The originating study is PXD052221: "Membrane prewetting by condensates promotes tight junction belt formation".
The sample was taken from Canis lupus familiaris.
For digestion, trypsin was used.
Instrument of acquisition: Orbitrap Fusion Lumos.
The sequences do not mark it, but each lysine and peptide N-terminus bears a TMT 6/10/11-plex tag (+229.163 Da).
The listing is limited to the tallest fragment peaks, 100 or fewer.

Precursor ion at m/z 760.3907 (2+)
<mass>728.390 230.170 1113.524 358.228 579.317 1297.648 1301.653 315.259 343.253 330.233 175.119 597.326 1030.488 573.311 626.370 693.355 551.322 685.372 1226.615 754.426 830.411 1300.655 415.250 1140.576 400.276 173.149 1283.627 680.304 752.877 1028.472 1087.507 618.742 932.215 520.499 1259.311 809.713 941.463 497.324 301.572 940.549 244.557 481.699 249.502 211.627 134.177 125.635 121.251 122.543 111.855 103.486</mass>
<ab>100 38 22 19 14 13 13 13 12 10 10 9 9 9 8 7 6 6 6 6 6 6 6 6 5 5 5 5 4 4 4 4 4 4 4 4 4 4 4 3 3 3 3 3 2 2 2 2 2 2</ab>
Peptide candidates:
#1 LM(+15.99)AEQENGNLR (90%)
Modifications: oxidation on M2
Molecular formula: C59[13C]4H107N18[15N]O22S
Theoretical neutral mass: 1518.7663 Da
Error: +0.3 ppm
Cleavages seen: 5 of 10
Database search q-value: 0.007
Source protein: Collagen alpha-1(XVII) chain (COL17A1, Q9N281)
Protein positions: 556-566
Species: Canis lupus
Residues whose order the peaks leave open: A3-E4, Q5-E6, N7-L10
Ion assignments: 175.119 y(1), 230.170 tag ion, 315.259 a(1), 343.253 b(1), 497.324 b(3)-CH4SO, 573.311 y(5), 626.370 b(4)-CH4SO, 728.390 p-CH4SO(2+), 754.426 b(5)-CH4SO, 830.411 y(7), 1030.488 y(9), 1113.524 y(10)-CH4SO